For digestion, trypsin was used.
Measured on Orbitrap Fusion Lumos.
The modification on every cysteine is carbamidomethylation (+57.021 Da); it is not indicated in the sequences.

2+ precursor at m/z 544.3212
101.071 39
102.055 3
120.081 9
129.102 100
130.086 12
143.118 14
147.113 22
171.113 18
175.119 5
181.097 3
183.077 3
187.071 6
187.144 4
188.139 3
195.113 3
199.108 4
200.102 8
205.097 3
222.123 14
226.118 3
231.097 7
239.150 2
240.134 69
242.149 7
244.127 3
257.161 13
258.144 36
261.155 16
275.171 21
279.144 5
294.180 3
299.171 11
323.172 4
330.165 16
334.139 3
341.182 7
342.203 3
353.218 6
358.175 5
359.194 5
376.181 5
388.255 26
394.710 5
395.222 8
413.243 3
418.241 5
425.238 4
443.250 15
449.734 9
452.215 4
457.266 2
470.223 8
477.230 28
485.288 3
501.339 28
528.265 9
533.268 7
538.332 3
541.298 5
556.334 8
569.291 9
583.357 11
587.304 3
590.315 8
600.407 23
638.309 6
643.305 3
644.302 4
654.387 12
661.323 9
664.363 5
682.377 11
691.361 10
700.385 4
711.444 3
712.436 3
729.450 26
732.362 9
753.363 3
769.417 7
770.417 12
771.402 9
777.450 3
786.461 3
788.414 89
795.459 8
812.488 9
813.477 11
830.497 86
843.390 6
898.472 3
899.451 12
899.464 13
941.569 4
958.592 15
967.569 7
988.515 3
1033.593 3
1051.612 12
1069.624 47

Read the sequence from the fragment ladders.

Precursor (2+) at m/z 544.3212: neutral mass 1086.628 Da.

y series, read from the C-terminus, beginning at water plus a proton (19.018):
y1 147.113: +128.095 = K
y2 275.171: +128.058 = Q
y3 388.255: +113.084 = L/I
y4 501.339: +113.084 = L/I
y5 600.407: +99.068 = V
y6 729.450: +129.043 = E
y7 830.497: +101.047 = T
y8 958.592: +128.095 = K
Step from the final y ion to the whole peptide (MH+): 129.04 = E

For the b series, read from the N-terminus and start from a proton (1.007):
b2 258.144: +257.137 = a mass that would fit E + K, or R + T
b3 359.194: +101.050 = T
b5 587.304: +228.110 = a mass that would fit D + L/I, or E + V, or M + P
b6 700.385: +113.081 = L/I
b7 813.477: +113.092 = L/I
The last b ion falls 256.15 short of MH+ minus water, which corresponds to a mass that would fit K + Q

The matched peptide reads EKTEVLLQK and has a calculated mass of 1086.628 Da. Note that the steps do not separate L from I.

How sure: almost certain
What each peak is:
imm. Q	101.071
a1	102.055
y1-18	129.102
y1-17	130.086
y1	147.113
b2-18	240.134
y2-18	257.161
b2	258.144
y2	275.171
TEV internal	330.165
b3-18	341.182
EVL internal	342.203
b3	359.194
y3	388.255
TEVL internal	443.250
b4-18	470.223
y4	501.339
b5-18	569.291
b5	587.304
y5	600.407
b6-18	682.377
b6	700.385
y6-18	711.444
y6	729.450
b7-18	795.459
y7-18	812.488
b7	813.477
y7	830.497
y8-17	941.569
y8	958.592